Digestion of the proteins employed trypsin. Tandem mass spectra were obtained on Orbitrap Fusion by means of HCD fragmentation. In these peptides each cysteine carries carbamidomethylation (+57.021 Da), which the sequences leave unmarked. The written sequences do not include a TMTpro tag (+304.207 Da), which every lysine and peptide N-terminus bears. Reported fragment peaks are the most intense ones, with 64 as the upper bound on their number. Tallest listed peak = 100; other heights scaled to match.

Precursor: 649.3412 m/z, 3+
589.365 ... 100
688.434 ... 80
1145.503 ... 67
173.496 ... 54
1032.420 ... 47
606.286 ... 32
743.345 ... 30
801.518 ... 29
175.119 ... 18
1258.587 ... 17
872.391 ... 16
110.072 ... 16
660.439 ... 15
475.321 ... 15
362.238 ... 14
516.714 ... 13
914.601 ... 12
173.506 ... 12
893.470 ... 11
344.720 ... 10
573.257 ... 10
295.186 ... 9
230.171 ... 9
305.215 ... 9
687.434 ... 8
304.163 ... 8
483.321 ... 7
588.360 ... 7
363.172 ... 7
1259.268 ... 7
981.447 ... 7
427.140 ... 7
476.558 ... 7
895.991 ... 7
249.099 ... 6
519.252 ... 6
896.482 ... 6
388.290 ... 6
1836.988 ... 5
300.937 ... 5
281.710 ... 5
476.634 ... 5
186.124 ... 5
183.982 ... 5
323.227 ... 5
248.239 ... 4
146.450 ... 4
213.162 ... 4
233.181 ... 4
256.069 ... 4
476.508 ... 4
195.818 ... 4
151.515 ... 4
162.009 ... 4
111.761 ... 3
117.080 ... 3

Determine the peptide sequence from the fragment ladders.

With a charge of 3+, the precursor at m/z 649.3412 amounts to 1945.002 Da as a neutral molecule.

y series | from C-terminus | start H2O + H+ (19.018):
y1 175.119: +156.101 = R
y2 304.163: +129.044 = E
y4 519.252: +215.089 = a gap (could be N + T, or Q + S, in either order)
y5 606.286: +87.034 = S
y6 743.345: +137.059 = H
y7 872.391: +129.046 = E
y8 1032.420: +160.029 = C(+57.02)
y9 1145.503: +113.083 = L/I
y10 1258.587: +113.084 = L/I
The gap from the last y ion to the whole peptide (MH+) is 687.42, which corresponds to residues not identified by this step

From a start of one proton (1.007), the b ions read from the N-terminal end:
b1 362.238: +361.231 = G with the terminal +304.21
b2 475.321: +113.083 = L/I
b3 589.365: +114.044 = N
b4 688.434: +99.069 = V
b5 801.518: +113.084 = L/I
b6 914.601: +113.083 = L/I

What the steps support is GLNVLLCEHS[215.089 Da]ER; they leave the rest open. Any L could be I.

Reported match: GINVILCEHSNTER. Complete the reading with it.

- NT: calculated 215.091, observed 215.089
Total: 1945.001 Da calculated, 1945.002 Da from the precursor.

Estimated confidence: 0.99
Peak annotations: 110.072 = imm. H, 175.119 = y1, 213.162 = internal VI, 304.163 = y2, 305.215 = whole tag, 362.238 = b1, 363.172 = y6-18^2+, 427.140 = internal CEH, 475.321 = b2, 516.714 = y8^2+, 519.252 = y4, 573.257 = y9^2+, 589.365 = b3, 606.286 = y5, 660.439 = a4, 688.434 = b4, 743.345 = y6, 801.518 = b5, 872.391 = y7, 914.601 = b6, 1032.420 = y8, 1145.503 = y9, 1258.587 = y10